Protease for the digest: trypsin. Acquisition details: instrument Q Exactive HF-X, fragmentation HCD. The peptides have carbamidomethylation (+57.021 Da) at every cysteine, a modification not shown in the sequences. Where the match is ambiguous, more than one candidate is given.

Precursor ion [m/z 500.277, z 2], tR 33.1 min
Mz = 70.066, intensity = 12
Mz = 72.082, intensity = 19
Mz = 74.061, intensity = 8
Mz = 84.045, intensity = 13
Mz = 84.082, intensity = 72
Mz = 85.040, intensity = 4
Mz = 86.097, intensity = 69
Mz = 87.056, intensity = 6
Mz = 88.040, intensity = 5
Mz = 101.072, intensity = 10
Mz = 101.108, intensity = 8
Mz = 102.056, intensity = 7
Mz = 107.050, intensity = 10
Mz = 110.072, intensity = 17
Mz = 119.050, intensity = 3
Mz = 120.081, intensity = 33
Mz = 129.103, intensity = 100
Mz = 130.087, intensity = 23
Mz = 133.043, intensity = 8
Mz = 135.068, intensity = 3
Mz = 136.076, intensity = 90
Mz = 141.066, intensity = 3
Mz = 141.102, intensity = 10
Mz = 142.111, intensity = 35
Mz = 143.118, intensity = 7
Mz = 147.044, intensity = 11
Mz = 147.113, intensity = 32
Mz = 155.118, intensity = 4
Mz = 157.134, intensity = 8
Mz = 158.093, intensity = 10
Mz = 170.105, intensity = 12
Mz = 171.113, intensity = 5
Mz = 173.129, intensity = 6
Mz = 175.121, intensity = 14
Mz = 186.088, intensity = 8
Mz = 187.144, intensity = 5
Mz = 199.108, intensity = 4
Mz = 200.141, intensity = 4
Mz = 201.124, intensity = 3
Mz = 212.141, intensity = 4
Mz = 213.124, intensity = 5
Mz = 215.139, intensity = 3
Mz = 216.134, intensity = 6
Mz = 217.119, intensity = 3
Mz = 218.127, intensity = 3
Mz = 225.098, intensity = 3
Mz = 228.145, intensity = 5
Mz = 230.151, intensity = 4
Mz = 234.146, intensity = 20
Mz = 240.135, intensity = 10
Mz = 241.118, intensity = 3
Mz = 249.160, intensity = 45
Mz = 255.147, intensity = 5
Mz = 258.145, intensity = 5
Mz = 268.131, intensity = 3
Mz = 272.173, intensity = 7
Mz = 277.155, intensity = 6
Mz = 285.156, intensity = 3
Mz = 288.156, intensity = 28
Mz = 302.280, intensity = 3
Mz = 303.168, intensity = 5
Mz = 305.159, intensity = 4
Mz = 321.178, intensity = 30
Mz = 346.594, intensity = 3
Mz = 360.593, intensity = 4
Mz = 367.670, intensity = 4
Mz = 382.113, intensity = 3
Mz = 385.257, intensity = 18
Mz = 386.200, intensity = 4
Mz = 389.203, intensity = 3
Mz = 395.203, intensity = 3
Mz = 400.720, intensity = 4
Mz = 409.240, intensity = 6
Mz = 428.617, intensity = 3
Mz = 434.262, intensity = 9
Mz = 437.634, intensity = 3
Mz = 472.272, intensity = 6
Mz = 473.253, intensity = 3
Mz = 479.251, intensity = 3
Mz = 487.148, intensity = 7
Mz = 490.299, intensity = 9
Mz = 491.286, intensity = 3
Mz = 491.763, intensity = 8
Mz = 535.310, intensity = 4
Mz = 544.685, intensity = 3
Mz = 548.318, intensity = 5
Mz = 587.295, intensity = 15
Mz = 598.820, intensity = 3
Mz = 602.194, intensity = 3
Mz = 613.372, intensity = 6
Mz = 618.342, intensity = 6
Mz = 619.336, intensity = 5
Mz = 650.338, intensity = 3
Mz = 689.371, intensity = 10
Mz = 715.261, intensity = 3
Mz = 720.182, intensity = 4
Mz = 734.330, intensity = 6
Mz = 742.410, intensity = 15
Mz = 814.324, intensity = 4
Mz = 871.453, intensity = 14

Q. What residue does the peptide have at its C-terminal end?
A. The residue is arginine (R).

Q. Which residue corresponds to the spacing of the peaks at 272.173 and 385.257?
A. Subtraction gives 113.084, which matches the residue mass of leucine or isoleucine (L/I) (113.084).

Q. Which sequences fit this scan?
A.
1. KEEIDLPR | 0.99

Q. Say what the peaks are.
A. 175.121 is y_1 +R | 272.173 is y_2 +P | 385.257 is y_3 +L | 613.372 is y_5 +ID | 742.410 is y_6 +E | 871.453 is y_7 +E | 258.145 is b_2 +KE | 158.093 is y_1-NH3 | 255.147 is y_2-NH3 | 240.135 is b_2-H2O | 241.118 is b_2-NH3 | 101.108 is a_1 | 230.151 is a_2 | 491.763 is p-NH3++ | 70.066 is Imm-P | 84.045 is Imm-E-H2O | 84.082 is Imm-K-NH3 | 86.097 is Imm-L/I | 88.040 is Imm-D | 102.056 is Imm-E

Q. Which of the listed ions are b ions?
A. b2.

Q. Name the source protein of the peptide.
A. Uncharacterized protein (Esi_0073_0139, D7G6E5), residues 164 to 171.

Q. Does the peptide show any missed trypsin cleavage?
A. The peptide has 1, after K1.

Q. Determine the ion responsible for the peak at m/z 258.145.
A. Ion b_2 is the peak at m/z 258.145: the first 2 residues (KE), charge 1+.